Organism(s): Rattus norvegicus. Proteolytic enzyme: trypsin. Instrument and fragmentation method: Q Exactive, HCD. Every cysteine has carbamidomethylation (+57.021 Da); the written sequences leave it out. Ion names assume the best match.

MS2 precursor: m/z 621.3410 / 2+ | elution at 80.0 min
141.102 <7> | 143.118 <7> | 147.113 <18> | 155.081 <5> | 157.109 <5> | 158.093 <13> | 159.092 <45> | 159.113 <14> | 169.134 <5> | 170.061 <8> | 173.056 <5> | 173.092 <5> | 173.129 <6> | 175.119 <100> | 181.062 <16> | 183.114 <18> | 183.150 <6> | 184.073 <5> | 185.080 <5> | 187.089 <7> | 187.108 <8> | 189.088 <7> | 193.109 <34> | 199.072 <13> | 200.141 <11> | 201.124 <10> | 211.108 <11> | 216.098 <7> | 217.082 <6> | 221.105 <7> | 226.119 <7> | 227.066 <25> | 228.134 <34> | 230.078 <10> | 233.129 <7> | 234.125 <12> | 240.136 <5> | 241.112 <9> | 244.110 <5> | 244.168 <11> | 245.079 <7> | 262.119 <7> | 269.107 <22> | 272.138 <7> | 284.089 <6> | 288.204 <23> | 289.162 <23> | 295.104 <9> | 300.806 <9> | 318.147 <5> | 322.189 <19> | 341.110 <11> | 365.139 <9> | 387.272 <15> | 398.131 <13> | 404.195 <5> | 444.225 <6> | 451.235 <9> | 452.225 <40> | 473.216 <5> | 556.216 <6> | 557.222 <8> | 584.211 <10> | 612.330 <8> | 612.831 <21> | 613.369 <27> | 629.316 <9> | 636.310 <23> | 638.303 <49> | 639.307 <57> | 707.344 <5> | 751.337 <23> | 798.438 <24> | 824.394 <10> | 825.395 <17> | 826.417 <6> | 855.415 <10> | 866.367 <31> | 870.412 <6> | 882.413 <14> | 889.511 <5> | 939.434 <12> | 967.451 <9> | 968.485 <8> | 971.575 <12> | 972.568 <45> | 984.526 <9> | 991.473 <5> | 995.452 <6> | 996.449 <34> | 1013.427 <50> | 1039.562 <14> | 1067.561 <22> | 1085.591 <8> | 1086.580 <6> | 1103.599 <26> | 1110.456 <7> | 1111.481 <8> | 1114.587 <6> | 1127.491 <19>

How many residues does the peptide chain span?
10 amino acid residues.

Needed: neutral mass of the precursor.
It comes to 1240.667 Da, via (m/z − 1.00728) × 2.

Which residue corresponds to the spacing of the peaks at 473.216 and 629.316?
Peak-to-peak difference 156.100; matches arginine (R), residue mass 156.101.

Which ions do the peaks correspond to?
175.119 y1, 387.272 y3, 613.369 y5, 189.088 b2, 473.216 b4, 629.316 b5, 855.415 b7, 968.485 b8, 1067.561 b9, 157.109 y1-H2O, 158.093 y1-NH3, 889.511 y7-NH3, 318.147 b3-H2O, 612.330 p-H2O^2, 612.831 p-NH3^2

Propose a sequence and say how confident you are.
STFHRPELVR
Estimated probability: 98%